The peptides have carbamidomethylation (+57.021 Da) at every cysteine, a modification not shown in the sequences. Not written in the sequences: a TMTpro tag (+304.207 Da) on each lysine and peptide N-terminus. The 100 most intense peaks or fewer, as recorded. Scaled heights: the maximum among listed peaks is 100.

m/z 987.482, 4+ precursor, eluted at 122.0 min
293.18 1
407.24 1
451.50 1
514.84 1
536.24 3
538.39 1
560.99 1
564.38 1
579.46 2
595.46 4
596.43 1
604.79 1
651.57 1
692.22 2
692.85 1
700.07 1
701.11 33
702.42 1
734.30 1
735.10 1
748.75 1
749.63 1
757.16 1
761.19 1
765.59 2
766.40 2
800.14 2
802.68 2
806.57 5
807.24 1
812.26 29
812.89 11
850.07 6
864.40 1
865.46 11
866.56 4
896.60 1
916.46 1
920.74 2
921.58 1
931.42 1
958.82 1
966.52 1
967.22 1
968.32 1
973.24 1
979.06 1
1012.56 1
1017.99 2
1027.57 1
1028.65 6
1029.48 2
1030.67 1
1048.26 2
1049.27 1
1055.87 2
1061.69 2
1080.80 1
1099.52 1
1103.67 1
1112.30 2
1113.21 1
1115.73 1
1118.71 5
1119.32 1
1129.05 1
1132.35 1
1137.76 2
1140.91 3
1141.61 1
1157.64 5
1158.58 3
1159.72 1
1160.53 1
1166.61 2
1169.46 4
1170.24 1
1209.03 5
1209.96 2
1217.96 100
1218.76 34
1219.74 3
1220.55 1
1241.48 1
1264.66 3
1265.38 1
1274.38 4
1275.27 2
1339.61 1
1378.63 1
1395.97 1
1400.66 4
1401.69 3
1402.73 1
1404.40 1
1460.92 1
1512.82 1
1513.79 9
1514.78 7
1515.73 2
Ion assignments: y20^2 (1217.96), b10^2 (701.11), y20^3 (812.26), b6 (865.46), b11 (1513.79), b11 iso1 (1514.78), b7 (1028.65), b8 (1157.64), y21^2 (1274.38), b6 iso1 (866.56), y3 (595.46), b10 (1400.66), y19^2 (1169.46), b10 iso1 (1401.69), a3 (536.24), b8 iso1 (1158.58), y18^2 (1140.91), b5 (766.40), b7 iso1 (1029.48), y3 iso1 (596.43)
Shortlist:
- SGN[+0.9840]SDVYENEIPGGQYTNLHFQAHSMGLGSK: strong
Formula: C159[13C]14H262N42[15N]4O57S; Calculated mass: 3945.9089 Da; Share of listed intensity explained: 61%; Bond coverage: 9 of 30; Protein: Pyruvate carboxylase, mitochondrial (PC, P11498); Species: Homo sapiens; Measured neutral mass: 3945.899 Da; Order not shown by the fragments: S1-D5, N9-E10, G14-L28, G29-K31

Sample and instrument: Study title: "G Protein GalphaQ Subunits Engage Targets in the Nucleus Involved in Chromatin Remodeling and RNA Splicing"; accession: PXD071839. The sample under study is from Homo sapiens. Sample conditions: strain: HEK293A; material: cells; extract: streptavidin pulldown of biotinylated proteins; multiplexed conditions: Galphaq(Q209L)-TurboID, Galphaq(wild type)-TurboID, TurboID-CaaX control. Proteins were cut into peptides with trypsin. Which instrument and fragmentation? Orbitrap Fusion and CID. The fragment scans are low resolution (about ±0.5 m/z).